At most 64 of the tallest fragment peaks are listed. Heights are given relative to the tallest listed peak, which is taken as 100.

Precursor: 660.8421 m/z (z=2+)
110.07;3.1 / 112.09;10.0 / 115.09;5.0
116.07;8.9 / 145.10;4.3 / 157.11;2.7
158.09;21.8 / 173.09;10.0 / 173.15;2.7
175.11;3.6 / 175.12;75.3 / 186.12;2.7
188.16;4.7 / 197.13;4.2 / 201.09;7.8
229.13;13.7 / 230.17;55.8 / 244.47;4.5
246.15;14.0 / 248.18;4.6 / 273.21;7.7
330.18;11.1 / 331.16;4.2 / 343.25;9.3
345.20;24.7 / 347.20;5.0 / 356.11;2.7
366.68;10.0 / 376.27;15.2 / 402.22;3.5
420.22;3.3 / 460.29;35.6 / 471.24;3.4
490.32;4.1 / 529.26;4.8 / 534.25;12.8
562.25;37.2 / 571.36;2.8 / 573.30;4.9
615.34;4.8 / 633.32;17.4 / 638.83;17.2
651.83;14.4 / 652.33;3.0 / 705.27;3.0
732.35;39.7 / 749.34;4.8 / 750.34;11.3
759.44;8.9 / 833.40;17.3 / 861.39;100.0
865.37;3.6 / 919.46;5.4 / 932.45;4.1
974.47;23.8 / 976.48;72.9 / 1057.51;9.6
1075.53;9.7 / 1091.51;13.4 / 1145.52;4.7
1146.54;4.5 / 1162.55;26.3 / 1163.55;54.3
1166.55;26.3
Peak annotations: {"y1": 175.12, "y2": 246.15, "y3": 347.20, "y4": 460.29, "y7": 759.44, "y8": 919.46, "y9": 976.48, "b1": 345.20, "b2": 402.22, "b3": 562.25, "b5": 732.35, "b6": 861.39, "b7": 974.47, "b8": 1075.53, "y1-H2O": 157.11, "y1-NH3": 158.09, "y2-NH3": 229.13, "y3-NH3": 330.18, "b8-H2O": 1057.51, "a3": 534.25, "a6": 833.40, "p-H2O++": 651.83, "p-NH3++": 652.33, "internal TA-CO": 145.10, "internal TA": 173.09, "internal AE": 201.09, "imm(R-NH3)": 112.09, "cleaved tag": 230.17}
Sequence: (+229.16)-DGC(+57.02)VAELTAR
Assignment confidence: 0.99
Modified residues: a TMT 6/10/11-plex tag on the N-terminus and carbamidomethylation on C3 | Chemical formula: C51[13C]4H94N15[15N]O19S | Monoisotopic mass: 1319.6706 Da | Mass error: -0.8 ppm | Explained intensity: 68% | Bond coverage: 8 of 9 | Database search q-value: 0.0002 | Observed mass: 1319.670 Da | Order not shown by the fragments: V4-A5

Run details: Sample from Chlamydomonas reinhardtii. Recorded for this sample: method: TMT 6-plex, Q Exactive Plus. Peptides were produced with trypsin as the protease. Ion dissociation was performed by HCD.